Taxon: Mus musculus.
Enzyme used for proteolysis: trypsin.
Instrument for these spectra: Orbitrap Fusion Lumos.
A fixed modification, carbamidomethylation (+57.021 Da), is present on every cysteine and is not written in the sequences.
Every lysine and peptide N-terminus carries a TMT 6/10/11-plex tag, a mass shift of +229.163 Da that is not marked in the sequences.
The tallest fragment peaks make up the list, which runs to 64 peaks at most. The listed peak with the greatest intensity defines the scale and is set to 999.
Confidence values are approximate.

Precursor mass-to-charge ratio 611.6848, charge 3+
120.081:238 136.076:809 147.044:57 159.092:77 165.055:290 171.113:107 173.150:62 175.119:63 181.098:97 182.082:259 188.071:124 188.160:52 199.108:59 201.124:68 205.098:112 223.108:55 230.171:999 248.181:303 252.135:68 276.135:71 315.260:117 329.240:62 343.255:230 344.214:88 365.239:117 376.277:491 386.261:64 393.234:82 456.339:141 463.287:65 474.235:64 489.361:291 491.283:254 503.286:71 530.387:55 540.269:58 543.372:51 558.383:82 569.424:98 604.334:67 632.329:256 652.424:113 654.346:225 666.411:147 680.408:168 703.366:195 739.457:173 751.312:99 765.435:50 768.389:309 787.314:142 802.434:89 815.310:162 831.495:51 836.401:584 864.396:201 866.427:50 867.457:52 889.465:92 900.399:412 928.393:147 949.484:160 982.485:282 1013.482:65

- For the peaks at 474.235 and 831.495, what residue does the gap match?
  Between the peaks lies a gap of 357.260, matching lysine (K) with a TMT 6/10/11-plex tag, for which the residue mass is 357.258.

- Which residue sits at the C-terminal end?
  It is tryptophan (W).

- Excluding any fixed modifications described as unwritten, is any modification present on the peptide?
  Negative.

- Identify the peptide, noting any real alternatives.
  ICEAVSLKPTAW 99%

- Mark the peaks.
  imm. W at 159.092, y1+ at 205.098, tag ion at 230.171, y2+ at 276.135, a1+ at 315.260, b1+ at 343.255, y4+ at 474.235, b2+ at 503.286, a3+ at 604.334, b3+ at 632.329, b8++ at 680.408, b4+ at 703.366, b5+ at 802.434, y5+ at 831.495, b6+ at 889.465

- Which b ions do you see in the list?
  b1, b2, b3, b4, b5, b6 and b8.

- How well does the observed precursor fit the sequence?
  Against the calculated m/z of 611.6830, the error is +2.9 ppm.

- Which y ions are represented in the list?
  y1, y2, y4 and y5.